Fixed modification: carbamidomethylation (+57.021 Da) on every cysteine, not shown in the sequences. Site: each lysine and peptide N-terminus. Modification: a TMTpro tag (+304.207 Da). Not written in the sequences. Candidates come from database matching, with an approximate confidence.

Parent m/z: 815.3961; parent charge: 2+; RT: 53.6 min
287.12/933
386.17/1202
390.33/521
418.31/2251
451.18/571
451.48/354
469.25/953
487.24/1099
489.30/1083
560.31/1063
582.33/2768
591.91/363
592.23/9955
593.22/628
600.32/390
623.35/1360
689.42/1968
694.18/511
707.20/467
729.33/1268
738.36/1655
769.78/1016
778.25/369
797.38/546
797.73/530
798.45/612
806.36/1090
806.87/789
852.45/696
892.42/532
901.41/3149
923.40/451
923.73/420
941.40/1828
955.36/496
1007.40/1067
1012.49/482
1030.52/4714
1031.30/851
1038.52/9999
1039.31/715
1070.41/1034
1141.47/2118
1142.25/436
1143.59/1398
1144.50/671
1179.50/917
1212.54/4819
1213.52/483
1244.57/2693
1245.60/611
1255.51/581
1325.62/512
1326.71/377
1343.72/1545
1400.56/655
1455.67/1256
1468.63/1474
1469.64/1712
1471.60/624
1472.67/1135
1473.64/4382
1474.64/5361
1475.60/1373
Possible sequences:
- LAAEYADGCAER (very high)
Modified residues: only the fixed ones
Chemical formula: C62[13C]7H109N17[15N]2O24S
Theoretical neutral mass: 1628.7789 Da
Matched intensity: 44%
Source protein: Putative secreted tripeptidylaminopeptidase (KY5_0355c, A0A291Q1H4)
Protein positions: 184-195
Order taken from the database: G8-C9, A10-E11
What each peak is: 1038.52 is b7, 592.23 is y5, 1212.54 is y11, 418.31 is b1, 1141.47 is y10, 689.42 is b4, 941.40 is y8, 1455.67 is b11, 806.36 is precursor-H2O(2+), 489.30 is b2, 560.31 is b3, 1070.41 is y9, 287.12 is y2-NH3, 852.45 is b5, 593.22 is y5 M+1, 1255.51 is b9, 390.33 is a1, 1213.52 is y11 M+1, 707.20 is y6, 778.25 is y7

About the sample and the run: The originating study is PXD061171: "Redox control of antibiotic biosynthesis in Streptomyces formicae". The sample derives from Streptomyces formicae. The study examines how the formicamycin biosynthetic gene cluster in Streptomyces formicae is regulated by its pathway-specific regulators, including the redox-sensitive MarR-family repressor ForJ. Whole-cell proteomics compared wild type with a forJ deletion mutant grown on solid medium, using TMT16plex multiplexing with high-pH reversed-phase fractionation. Sample conditions: material: whole-cell biomass; medium: SFM agar; time: 5 days growth. Peptides were generated by digestion with trypsin. Instrument: Orbitrap Eclipse; fragmentation: CID. Expect fragment mass errors of up to 0.5 m/z.